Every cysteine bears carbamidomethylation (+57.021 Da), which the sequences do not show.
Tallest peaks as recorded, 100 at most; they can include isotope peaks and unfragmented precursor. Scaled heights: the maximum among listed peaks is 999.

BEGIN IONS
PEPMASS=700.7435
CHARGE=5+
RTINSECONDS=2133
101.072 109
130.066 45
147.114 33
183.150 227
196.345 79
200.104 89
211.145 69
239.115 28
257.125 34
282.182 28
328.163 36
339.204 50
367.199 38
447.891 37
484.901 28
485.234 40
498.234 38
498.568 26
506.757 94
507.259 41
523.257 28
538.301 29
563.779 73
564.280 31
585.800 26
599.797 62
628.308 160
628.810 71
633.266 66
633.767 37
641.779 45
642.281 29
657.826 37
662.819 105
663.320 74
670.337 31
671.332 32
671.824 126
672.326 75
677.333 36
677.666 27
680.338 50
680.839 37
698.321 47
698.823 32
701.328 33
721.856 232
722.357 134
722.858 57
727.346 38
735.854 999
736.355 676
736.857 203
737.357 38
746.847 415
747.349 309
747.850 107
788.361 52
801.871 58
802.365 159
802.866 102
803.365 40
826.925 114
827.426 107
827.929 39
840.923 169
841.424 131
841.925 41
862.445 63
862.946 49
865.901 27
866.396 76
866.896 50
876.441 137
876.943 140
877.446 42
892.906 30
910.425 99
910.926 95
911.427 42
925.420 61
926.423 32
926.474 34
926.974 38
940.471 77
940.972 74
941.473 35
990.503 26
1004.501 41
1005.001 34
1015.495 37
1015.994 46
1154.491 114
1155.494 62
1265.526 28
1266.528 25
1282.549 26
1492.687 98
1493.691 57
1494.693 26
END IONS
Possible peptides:
#1 RRQTNNQNWGSQPIAQQPLQGGDHSGNYGYK, probability 99%
Molecular formula: C148H223N51O49; Precursor error: +8.1 ppm; Share of listed intensity explained: 82%; Source protein: Heterogeneous nuclear ribonucleoprotein Q (SYNCRIP, O60506); Species: Homo sapiens; Precursor neutral mass: 3498.681 Da
Fragment annotation: 147.114 [y1], 367.199 [y3], 788.361 [y7], 925.420 [y8], 1154.491 [y11], 1282.549 [y12], 641.779 [y12(2+)], 698.321 [y13(2+)], 1492.687 [y14], 746.847 [y14(2+)], 498.234 [y14(3+)], 910.425 [y17(2+)], 1015.495 [y19(2+)], 677.333 [y19(3+)], 506.757 [b8(2+)], 599.797 [b9(2+)], 628.308 [b10(2+)], 671.824 [b11(2+)], 735.854 [b12(2+)], 523.257 [b13(3+)], 840.923 [b14(2+)], 876.441 [b15(2+)], 940.471 [b16(2+)], 1004.501 [b17(2+)], 1265.526 [y12-NH3], 633.266 [y12-NH3(2+)], 801.871 [y15-H2O(2+)], 802.365 [y15-NH3(2+)], 865.901 [y16-H2O(2+)], 866.396 [y16-NH3(2+)], 662.819 [b11-H2O(2+)], 727.346 [b12-NH3(2+)], 183.150 [internal PI-CO], 200.104 [internal AQ], 211.145 [internal PI], 257.125 [internal QQ], 282.182 [internal PIA], 328.163 [internal AQQ], 339.204 [internal QPI], 538.301 [internal PIAQQ], 101.072 [Imm-Q], 498.568 [y14(3+)+i], 507.259 [b8(2+)+i], 628.810 [b10(2+)+i], 633.767 [y12-NH3(2+)+i], 642.281 [y12(2+)+i], 663.320 [b11-H2O(2+)+i], 672.326 [b11(2+)+i], 677.666 [y19(3+)+i], 698.823 [y13(2+)+i], 736.355 [b12(2+)+i], 736.857 [b12(2+)+2i], 737.357 [b12(2+)+3i], 747.349 [y14(2+)+i], 747.850 [y14(2+)+2i], 802.866 [y15-NH3(2+)+i], 803.365 [y15-NH3(2+)+2i], 841.424 [b14(2+)+i], 841.925 [b14(2+)+2i], 866.896 [y16-NH3(2+)+i], 876.943 [b15(2+)+i], 877.446 [b15(2+)+2i], 910.926 [y17(2+)+i], 911.427 [y17(2+)+2i], 926.423 [y8+i], 940.972 [b16(2+)+i], 941.473 [b16(2+)+2i], 1005.001 [b17(2+)+i], 1015.994 [y19(2+)+i], 1155.494 [y11+i], 1266.528 [y12-NH3+i], 1493.691 [y14+i], 1494.693 [y14+2i]

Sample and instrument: The sample is from Homo sapiens. Conditions of this sample: strain: HEK293; material: cells; fraction: 11. Enzyme used for proteolysis: trypsin. How were the ions fragmented? By HCD.